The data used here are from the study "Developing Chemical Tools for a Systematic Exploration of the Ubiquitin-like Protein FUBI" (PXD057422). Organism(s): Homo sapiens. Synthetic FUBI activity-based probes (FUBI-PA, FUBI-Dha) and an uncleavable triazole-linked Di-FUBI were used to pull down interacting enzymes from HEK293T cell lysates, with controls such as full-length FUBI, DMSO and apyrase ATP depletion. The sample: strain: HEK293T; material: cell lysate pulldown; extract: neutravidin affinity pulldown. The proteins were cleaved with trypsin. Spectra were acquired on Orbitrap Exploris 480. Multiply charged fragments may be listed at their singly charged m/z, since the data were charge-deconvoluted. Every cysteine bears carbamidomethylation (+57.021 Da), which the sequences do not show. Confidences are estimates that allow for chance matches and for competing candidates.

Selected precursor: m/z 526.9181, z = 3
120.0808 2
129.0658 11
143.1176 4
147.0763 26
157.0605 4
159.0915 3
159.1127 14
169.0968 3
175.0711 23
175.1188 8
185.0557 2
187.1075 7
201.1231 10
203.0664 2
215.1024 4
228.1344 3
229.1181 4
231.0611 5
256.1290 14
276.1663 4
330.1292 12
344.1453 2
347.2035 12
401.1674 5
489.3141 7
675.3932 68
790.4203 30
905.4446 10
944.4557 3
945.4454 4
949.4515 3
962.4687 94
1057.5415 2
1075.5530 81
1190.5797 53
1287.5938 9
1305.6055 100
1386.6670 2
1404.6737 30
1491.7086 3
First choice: unassigned